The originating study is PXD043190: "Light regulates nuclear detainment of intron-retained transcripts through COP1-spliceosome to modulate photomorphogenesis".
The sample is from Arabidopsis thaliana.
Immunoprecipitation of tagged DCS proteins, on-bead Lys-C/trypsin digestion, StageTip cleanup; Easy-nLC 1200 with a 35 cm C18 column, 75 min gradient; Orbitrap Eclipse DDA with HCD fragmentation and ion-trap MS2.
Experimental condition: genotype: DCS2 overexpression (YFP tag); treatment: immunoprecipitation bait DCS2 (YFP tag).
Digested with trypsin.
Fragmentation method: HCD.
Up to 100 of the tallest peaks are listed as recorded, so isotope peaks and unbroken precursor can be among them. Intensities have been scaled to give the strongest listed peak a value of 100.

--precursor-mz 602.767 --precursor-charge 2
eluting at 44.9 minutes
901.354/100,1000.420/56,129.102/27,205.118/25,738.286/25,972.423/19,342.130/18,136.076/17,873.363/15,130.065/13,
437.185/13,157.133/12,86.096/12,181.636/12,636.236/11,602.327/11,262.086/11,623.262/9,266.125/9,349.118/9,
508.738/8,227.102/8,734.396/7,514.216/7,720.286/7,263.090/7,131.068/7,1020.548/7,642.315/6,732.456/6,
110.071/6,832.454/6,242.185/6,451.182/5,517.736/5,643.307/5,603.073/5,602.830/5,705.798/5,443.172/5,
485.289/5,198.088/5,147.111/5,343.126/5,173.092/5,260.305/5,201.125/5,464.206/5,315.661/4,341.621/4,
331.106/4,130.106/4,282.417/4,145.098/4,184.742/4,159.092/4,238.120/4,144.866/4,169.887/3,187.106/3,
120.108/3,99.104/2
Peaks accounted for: 110.071 imm(H) | 136.076 imm(Y) | 187.106 y2-H2O+ | 205.118 y2+ | 266.125 b3+ | 451.182 b8++ | 623.262 b6+ | 636.236 internal-PMEDY | 738.286 b7+ | 901.354 b8+ | 972.423 a9+ | 1000.420 b9+
Candidates, best first:
- AGHPMEDYVVS | 0.99
Mods: none
Molecular formula: C52H77N13O18S
Matched intensity: 45%
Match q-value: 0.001
Neutral mass: 1203.519 Da
Termini: one end was not made by the enzyme
Order taken from the database: A1-H3, P4-E6, V10-S11